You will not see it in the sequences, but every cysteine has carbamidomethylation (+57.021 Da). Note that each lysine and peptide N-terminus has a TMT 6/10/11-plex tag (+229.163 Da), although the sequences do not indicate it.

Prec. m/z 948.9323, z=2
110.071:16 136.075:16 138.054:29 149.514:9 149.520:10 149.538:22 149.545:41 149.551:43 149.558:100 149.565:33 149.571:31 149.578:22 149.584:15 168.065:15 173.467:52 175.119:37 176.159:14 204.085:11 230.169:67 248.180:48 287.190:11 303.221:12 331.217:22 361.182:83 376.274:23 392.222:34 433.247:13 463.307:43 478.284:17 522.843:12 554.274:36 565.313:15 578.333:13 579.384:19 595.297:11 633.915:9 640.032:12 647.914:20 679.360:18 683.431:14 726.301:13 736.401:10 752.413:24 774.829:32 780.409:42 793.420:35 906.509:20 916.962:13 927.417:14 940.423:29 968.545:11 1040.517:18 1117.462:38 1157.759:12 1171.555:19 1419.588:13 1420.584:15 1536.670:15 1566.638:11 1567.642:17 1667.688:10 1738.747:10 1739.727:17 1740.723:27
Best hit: TFSNTPYMYSN(+0.98)GER
Chance of being right: 98%
Modifications: deamidation on N11; Calculated mass: 1895.8563 Da; Intensity explained: 37%
Identified fragments:
| m/z | ion |
|---|---|
| 136.075 | Imm-Y |
| 175.119 | y1+ |
| 230.169 | cleaved tag |
| 303.221 | a1+ |
| 331.217 | b1+ |
| 361.182 | y3+ |
| 478.284 | b2+ |
| 565.313 | b3+ |
| 679.360 | b4+ |
| 726.301 | y6+ |
| 752.413 | a5+ |
| 774.829 | y13-H2O++ |
| 780.409 | b5+ |
| 940.423 | precursor-NH3++ |
| 1040.517 | b7+ |
| 1117.462 | y9+ |
| 1171.555 | b8+ |
| 1419.588 | y12+ |
| 1420.584 | y12+ isotope |
| 1536.670 | b11+ |
| 1566.638 | y13+ |
| 1567.642 | y13+ isotope |

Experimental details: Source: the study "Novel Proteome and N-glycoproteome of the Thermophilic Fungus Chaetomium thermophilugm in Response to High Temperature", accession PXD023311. Sample origin: Thermochaetoides thermophila. Experimental condition: strain: CGMCC 3.17990; material: mycelium; medium: CCM medium; time: 3 days growth; temperature: 30, 50 and 55 °C mixed in one TMT set; fraction: 16. Protein cleavage by trypsin. Mass spectrometer: Q Exactive Plus. Fragmentation method: HCD.